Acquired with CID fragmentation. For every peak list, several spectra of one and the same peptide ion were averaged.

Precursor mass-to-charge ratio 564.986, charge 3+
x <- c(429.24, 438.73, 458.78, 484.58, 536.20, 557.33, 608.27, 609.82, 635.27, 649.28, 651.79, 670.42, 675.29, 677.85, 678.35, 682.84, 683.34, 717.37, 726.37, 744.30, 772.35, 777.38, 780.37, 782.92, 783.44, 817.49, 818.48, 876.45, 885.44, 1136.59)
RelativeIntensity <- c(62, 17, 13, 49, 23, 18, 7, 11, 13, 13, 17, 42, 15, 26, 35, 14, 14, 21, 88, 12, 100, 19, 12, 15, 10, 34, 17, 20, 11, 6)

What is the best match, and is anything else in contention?
1. KLPHGEDVFLKPGQK: 99%

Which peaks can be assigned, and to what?
ion	m/z
y4	429.24
b8^2	438.73
y8^2	458.78
y13^3	484.58
internal PHGED	536.20
y5	557.33
internal PHGEDV	635.27
y6	670.42
y12^2	677.85
y12^2 13C	678.35
y13-H2O^2	717.37
y13^2	726.37
b7	777.38
y14^2	782.92
y7	817.49
y7 13C	818.48
b8	876.45
b10	1136.59